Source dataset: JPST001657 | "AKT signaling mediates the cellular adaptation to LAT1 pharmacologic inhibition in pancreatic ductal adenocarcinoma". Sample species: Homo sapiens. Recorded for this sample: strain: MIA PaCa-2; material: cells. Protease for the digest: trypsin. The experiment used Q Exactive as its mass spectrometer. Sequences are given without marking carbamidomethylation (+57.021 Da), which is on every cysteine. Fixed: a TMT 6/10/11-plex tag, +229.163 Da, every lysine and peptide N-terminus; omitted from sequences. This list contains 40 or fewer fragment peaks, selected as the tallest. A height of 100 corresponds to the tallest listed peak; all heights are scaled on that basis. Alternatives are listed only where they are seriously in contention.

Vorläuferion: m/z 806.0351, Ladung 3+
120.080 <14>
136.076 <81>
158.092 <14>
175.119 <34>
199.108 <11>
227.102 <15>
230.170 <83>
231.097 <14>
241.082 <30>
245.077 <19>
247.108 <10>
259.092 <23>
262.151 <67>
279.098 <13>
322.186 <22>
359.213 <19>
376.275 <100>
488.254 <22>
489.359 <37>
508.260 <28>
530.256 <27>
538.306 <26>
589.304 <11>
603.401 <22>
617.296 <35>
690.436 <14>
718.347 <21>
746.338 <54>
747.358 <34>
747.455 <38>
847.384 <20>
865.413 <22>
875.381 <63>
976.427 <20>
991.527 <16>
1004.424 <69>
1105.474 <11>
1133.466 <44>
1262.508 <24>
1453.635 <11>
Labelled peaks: {"y1+": 376.275, "y2+": 489.359, "y3+": 603.401, "y4+": 690.436, "y5+": 747.455, "y7+": 991.527, "b1+": 359.213, "b2+": 488.254, "b3+": 617.296, "b4+": 746.338, "b5+": 875.381, "b6+": 1004.424, "b7+": 1133.466, "b8+": 1262.508, "a3+": 589.304, "a4+": 718.347, "a5+": 847.384, "a6+": 976.427, "a7+": 1105.474, "EE-CO internal": 231.097, "EE-H2O internal": 241.082, "DE internal": 245.077, "EE internal": 259.092, "YD internal": 279.098, "imm(Y)": 136.076, "cleaved tag": 230.170}
Candidates, best first:
1. EEEEEEEEYDEGSNLK: very high
Bond coverage: 14 of 15
Protein: Malectin (MLEC, Q14165)
Organism: Homo sapiens
Neutral mass: 2415.083 Da